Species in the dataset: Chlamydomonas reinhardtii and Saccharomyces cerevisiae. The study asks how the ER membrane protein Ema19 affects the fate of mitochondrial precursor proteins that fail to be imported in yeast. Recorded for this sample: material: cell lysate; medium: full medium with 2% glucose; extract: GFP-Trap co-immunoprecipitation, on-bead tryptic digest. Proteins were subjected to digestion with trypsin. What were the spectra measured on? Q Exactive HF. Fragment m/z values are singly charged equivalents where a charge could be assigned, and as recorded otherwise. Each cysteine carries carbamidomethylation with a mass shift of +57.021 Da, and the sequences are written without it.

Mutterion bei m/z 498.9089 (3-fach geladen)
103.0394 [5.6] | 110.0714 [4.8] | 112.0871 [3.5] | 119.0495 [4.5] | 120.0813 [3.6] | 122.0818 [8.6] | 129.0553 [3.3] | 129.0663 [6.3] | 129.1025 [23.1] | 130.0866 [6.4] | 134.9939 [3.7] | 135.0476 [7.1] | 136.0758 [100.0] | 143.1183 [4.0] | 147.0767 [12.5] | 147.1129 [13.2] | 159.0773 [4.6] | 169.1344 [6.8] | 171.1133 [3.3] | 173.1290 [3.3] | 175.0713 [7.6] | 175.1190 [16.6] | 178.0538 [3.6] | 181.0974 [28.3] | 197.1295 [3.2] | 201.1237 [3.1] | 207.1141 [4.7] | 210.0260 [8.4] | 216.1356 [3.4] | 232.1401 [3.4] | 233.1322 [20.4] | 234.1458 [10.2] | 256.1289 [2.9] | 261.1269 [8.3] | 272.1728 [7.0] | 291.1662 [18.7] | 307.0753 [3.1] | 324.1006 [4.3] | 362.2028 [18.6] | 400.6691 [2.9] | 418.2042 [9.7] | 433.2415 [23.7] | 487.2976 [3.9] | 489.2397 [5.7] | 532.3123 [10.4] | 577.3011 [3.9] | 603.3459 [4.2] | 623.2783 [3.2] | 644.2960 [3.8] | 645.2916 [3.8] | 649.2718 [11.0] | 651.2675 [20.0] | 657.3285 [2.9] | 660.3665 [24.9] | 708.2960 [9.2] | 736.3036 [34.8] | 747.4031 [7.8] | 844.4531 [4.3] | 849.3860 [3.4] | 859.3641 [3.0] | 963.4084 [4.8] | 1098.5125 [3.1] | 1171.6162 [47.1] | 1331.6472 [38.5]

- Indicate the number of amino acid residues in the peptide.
  It has 15 residues.

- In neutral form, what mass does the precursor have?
  The m/z less the proton mass (1.00728), all multiplied by 3, is 1493.705 Da.

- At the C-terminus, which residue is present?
  K, that is, lysine.

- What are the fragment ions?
    112.0871 Imm-R-NH3
  129.0663 int(GA)
  129.1025 y1-H2O
  130.0866 y1-NH3
  136.0758 Imm-Y
  143.1183 int(AV-CO)
  147.1129 y1
  171.1133 int(AV)
  216.1356 y2-H2O
  234.1458 y2
  291.1662 y3
  324.1006 b2
  362.2028 y4
  433.2415 y5
  532.3123 y6
  577.3011 y13-H2O++
  603.3459 y7
  651.2675 b5
  657.3285 y14-H2O++
  660.3665 y8
  747.4031 y9
  844.4531 y10
  963.4084 b9
  1171.6162 y13
  1331.6472 y14

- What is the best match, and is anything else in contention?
  YCGRNPSGAVAAGSK
Conf.: confident, 99%
Lower-ranked matches: none found